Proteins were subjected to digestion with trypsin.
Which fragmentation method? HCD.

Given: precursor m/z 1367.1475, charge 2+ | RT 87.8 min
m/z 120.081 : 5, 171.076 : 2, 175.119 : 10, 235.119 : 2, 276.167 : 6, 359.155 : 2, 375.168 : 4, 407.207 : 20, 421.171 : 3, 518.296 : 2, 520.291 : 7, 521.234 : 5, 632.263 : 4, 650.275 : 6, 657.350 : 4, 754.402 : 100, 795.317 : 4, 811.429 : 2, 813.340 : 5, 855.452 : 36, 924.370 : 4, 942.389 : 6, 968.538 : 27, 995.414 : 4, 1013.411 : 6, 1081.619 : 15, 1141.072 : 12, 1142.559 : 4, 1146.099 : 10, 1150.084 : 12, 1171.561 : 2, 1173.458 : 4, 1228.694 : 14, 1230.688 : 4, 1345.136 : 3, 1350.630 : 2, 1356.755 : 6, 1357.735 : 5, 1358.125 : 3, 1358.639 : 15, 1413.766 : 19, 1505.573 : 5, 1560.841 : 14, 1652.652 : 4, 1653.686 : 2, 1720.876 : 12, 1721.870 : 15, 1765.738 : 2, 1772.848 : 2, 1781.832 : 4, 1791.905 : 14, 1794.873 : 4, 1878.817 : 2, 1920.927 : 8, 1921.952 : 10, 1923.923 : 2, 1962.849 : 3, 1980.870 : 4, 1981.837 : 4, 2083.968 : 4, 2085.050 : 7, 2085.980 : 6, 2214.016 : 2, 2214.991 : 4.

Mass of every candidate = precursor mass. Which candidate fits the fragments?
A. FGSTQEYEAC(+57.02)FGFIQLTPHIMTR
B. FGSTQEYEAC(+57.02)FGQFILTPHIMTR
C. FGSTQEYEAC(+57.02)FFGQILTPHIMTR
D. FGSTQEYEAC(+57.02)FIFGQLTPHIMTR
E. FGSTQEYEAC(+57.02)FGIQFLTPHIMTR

Selected: B, FGSTQEYEAC(+57.02)FGQFILTPHIMTR. Ion matches (b and y): 24 for A, 28 for B, 25 for C, 23 for D and 24 for E.

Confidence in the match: 99%
Peak labels:
immonium F	120.081
y1	175.119
internal PH	235.119
y2	276.167
internal TQE	359.155
b4-H2O	375.168
y3	407.207
internal QEY	421.171
y4	520.291
b5	521.234
b6-H2O	632.263
b6	650.275
y5	657.350
y6	754.402
b7-H2O	795.317
b7	813.340
y7	855.452
b8-H2O	924.370
b8	942.389
y8	968.538
b9-H2O	995.414
b9	1013.411
y9	1081.619
b10	1173.458
y10	1228.694
y11	1356.755
prec-H2O^2+	1358.125
prec-NH3^2+	1358.639
y12	1413.766
b13	1505.573
y13	1560.841
b14	1652.652
y14	1720.876
y14 M+1	1721.870
b15	1765.738
y15	1791.905
b16	1878.817
y16	1920.927
b17-NH3	1962.849
y17	2083.968
b19	2214.016